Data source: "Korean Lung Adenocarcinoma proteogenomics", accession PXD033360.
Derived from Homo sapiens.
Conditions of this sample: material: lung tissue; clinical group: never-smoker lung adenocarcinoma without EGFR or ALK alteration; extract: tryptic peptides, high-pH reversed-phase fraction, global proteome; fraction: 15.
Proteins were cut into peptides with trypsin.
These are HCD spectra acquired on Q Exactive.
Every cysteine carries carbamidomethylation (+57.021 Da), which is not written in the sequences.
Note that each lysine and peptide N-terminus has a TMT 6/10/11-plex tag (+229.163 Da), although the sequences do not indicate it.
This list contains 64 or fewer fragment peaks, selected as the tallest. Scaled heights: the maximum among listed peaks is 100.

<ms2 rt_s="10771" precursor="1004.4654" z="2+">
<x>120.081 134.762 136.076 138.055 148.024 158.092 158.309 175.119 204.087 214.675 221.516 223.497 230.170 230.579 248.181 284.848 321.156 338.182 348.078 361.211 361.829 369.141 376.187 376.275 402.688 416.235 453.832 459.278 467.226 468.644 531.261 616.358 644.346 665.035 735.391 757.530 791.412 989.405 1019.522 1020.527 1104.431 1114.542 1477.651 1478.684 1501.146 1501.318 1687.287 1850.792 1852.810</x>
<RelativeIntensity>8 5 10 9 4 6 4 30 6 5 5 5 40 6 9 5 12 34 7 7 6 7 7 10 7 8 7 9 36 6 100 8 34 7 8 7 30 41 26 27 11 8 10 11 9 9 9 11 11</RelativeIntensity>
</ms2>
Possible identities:
1. GEDIFLDMFEDEYR, probability 0.99
Modifications: only the fixed ones
Formula: C87[13C]4H131N18[15N]O30S
Explained intensity: 66%
Backbone bonds with an ion: 9 of 13
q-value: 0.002
Observed mass: 2006.916 Da
Fragment annotation: 120.08 imm. F, 136.08 imm. Y, 158.09 y1-NH3, 175.12 y1, 230.17 whole tag, 321.16 y2-NH3, 338.18 y2, 376.19 internal DIF, 416.24 b2, 467.23 y3, 531.26 b3, 644.35 b4, 791.41 b5, 989.41 y7, 1019.52 b7, 1020.53 b7 isotope, 1104.43 y8